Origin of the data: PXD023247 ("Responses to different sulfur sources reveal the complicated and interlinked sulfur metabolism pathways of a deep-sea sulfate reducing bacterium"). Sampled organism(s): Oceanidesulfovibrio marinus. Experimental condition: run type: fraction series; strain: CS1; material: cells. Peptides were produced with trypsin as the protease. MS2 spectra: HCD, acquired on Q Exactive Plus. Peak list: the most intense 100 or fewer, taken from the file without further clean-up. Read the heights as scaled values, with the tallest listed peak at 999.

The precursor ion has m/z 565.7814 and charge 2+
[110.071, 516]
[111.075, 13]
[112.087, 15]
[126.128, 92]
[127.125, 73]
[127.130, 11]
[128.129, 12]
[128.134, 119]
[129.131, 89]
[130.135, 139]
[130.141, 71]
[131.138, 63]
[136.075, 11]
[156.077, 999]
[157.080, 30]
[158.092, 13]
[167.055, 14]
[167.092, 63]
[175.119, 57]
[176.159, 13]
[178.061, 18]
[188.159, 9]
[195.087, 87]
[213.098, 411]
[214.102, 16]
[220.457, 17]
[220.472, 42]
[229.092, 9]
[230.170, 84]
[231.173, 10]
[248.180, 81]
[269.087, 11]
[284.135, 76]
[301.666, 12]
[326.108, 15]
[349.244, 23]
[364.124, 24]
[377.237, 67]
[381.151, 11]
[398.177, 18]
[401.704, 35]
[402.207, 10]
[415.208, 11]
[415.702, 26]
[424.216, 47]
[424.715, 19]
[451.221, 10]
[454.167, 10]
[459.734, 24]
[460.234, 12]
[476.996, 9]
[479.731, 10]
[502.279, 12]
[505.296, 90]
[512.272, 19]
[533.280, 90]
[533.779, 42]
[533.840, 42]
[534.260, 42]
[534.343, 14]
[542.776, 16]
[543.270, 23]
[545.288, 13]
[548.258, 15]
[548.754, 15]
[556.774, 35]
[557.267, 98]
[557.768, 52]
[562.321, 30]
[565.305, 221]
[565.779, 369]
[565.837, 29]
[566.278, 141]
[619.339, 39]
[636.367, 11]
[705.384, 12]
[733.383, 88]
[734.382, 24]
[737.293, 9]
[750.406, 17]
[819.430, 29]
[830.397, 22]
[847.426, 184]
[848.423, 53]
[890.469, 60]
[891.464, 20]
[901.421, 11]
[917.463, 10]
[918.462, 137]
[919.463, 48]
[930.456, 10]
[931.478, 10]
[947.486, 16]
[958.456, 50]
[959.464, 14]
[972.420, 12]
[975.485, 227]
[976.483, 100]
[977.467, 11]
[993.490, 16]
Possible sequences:
  [+229.1629]-FQGGNNAGH: 0.99
Mods: a TMT 6/10/11-plex tag on the N-terminus
Theoretical neutral mass: 1129.5468 Da
Explained intensity: 79%
Backbone bonds with an ion: 8 of 8
Protein: Adenylosuccinate synthetase (purA, A0ABX6NJT5)
Location: 33-41
Organism: Oceanidesulfovibrio marinus
Measured neutral mass: 1129.548 Da
Specificity: one end was not made by the enzyme
Order not fixed by the main ion series: none
Assignments:
| m/z | ion |
|---|---|
| 156.077 | y1 |
| 213.098 | y2 |
| 284.135 | y3 |
| 398.177 | y4 |
| 377.237 | b1 |
| 505.296 | b2 |
| 562.321 | b3 |
| 619.339 | b4 |
| 733.383 | b5 |
| 847.426 | b6 |
| 918.462 | b7 |
| 975.485 | b8 |
| 195.087 | y2-H2O |
| 381.151 | y4-NH3 |
| 737.293 | y8-NH3 |
| 545.288 | b3-NH3 |
| 830.397 | b6-NH3 |
| 958.456 | b8-NH3 |
| 349.244 | a1 |
| 705.384 | a5 |
| 819.430 | a6 |
| 890.469 | a7 |
| 947.486 | a8 |
| 556.774 | p-H2O^2 |
| 557.267 | p-NH3^2 |
| 565.779 | p^2 |
| 229.092 | NN internal |
| 110.071 | imm(H) |
| 230.170 | cleaved tag |
| 126.128 | tag reporter |
| 127.125 | tag reporter |
| 127.130 | tag reporter |
| 128.129 | tag reporter |
| 128.134 | tag reporter |
| 129.131 | tag reporter |
| 130.135 | tag reporter |
| 130.141 | tag reporter |
| 131.138 | tag reporter |
| 111.075 | imm(H)+i |
| 157.080 | y1+i |
| 214.102 | y2+i |
| 231.173 | cleaved tag+i |
| 557.768 | p-NH3^2+i |
| 566.278 | p^2+i |
| 734.382 | b5+i |
| 848.423 | b6+i |
| 919.463 | b7+i |
| 959.464 | b8-NH3+i |
| 976.483 | b8+i |